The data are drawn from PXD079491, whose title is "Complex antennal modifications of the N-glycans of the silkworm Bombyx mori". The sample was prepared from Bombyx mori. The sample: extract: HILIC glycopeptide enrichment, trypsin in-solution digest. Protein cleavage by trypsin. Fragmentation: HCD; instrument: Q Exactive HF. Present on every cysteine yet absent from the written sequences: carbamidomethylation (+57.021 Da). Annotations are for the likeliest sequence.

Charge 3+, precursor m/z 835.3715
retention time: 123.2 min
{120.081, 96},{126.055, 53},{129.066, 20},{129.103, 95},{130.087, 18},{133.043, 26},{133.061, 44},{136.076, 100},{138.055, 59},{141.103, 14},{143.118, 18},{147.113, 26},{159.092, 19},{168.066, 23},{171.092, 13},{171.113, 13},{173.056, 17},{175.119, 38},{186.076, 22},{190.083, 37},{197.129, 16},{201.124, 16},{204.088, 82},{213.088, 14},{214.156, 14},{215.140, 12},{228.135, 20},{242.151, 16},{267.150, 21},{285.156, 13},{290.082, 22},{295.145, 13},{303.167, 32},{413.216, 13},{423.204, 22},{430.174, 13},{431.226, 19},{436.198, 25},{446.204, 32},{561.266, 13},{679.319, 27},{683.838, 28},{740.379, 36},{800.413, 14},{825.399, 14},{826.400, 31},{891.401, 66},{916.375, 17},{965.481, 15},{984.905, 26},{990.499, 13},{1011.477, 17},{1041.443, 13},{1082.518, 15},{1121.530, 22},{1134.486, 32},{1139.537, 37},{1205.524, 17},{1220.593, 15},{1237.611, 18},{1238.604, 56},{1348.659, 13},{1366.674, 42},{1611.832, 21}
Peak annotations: 120.08 [imm(F)], 133.04 [imm(C(cam))], 175.12 [y1], 267.15 [a2], 295.15 [b2], 423.20 [b3], 436.20 [y3], 446.20 [y7++], 561.27 [b9-H2O++], 679.32 [y5], 891.40 [y7], 916.38 [y16++], 984.91 [y17++], 1041.44 [y18++], 1121.53 [b9-H2O], 1134.49 [y10], 1139.54 [b9], 1205.52 [y11]
Peptide: FFQLHSTFMCAGGEPDKDTCR
Estimated confidence: 99%
Mods: only the fixed ones
Formula: C107H158N30O34S3
Calculated monoisotopic mass: 2503.0719 Da
Precursor mass error: +8.3 ppm
Cleavages seen: 11 of 20
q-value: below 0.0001
Protein match: Phenoloxidase-activating factor 2 (SPH1, Q8I9N4)
Protein positions: 335-355
Observed mass: 2503.093 Da
Residues the ladder does not order: S6-M9, G12-E14, P15-D16, K17-D18, T19-C20